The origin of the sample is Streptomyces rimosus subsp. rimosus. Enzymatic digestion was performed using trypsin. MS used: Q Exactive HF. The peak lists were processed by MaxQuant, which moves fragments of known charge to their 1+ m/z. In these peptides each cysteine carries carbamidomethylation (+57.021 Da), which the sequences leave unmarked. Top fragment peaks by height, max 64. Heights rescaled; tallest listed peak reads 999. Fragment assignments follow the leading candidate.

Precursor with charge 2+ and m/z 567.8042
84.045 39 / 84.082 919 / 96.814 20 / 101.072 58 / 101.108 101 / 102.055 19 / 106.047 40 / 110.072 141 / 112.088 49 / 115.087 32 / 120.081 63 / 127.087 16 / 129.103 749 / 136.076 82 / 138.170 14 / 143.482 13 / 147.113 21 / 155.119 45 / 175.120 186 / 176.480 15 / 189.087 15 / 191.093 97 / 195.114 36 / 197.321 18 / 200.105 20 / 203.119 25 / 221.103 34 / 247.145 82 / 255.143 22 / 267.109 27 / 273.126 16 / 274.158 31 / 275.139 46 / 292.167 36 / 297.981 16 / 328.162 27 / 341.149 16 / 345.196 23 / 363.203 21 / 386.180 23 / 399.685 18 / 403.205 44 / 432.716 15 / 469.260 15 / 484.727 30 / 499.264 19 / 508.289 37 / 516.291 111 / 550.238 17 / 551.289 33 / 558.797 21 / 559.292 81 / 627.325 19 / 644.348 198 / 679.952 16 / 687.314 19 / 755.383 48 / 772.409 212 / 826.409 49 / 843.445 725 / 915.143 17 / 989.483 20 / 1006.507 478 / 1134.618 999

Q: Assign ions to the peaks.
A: 175.120 = y1 +R; 403.205 = y3 +NN; 516.291 = y4 +I; 644.348 = y5 +Q; 772.409 = y6 +Q; 843.445 = y7 +A; 1006.507 = y8 +Y; 292.167 = b2 +KY; 363.203 = b3 +A; 386.180 = y3-NH3; 499.264 = y4-NH3; 627.325 = y5-NH3; 755.383 = y6-NH3; 989.483 = y8-NH3; 274.158 = b2-H2O; 275.139 = b2-NH3; 345.196 = b3-H2O; 101.108 = a1; 558.797 = p-H2O²⁺; 559.292 = p-NH3²⁺; 328.162 = internal AQQ; 84.045 = immonium Q-NH3; 84.082 = immonium K-NH3; 101.072 = immonium Q; 112.088 = immonium R-NH3; 136.076 = immonium Y

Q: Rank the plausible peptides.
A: KYAQQINNR (high)

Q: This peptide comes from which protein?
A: RloB domain-containing protein (SRIMR7_20870, A0ABY3Z516), residues 208 to 216.

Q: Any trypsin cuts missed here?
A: 1; cleavage was missed after K1.